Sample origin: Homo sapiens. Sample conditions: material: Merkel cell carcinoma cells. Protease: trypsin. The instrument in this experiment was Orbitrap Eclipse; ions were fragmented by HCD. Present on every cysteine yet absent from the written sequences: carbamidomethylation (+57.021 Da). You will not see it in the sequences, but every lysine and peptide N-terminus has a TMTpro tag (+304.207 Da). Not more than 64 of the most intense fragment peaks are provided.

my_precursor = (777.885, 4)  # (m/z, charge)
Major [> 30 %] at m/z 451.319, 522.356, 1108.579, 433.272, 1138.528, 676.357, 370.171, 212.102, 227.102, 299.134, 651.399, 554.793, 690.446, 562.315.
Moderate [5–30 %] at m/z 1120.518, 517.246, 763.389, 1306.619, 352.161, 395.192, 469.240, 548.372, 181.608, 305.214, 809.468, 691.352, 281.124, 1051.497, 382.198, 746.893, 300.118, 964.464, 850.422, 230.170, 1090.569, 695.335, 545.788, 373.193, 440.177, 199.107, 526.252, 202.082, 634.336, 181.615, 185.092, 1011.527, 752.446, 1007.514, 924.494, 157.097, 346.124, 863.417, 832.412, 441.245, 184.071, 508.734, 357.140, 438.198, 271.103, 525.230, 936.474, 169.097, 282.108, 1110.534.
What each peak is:
  157.10 int SP-CO
  169.10 int PA
  184.07 int NS-H2O
  185.09 int SP
  199.11 int PE-CO
  202.08 int NS
  212.10 int PN
  227.10 int PE
  281.12 int PNS-H2O
  282.11 int PSD-H2O
  299.13 int PNS
  300.12 int PSD
  305.21 intact tag
  357.14 int PSDG
  370.17 int PNSA
  395.19 int PAPE
  433.27 b1
  438.20 int PEPN
  451.32 y1
  469.24 int PNSAV
  522.36 y2
  525.23 int PEPNS
  545.79 y8-H2O 2+
  554.79 y8 2+
  562.32 b2
  651.40 y3
  676.36 b3
  752.45 y4
  763.39 b4
  809.47 y5
  832.41 b5-H2O
  850.42 b5
  924.49 y6
  936.47 a6
  964.46 b6
  1011.53 y7
  1051.50 b7
  1090.57 y8-H2O
  1108.58 y8
  1110.53 a8
  1120.52 b8-H2O
  1138.53 b8
  1306.62 b10
Proposed sequence: QENSSNSSPAPEPNSAVPSDGTEAK (almost certain, 99%)
Modified residues: only the fixed ones
Matched intensity: 75%
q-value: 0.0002
Organism: Homo sapiens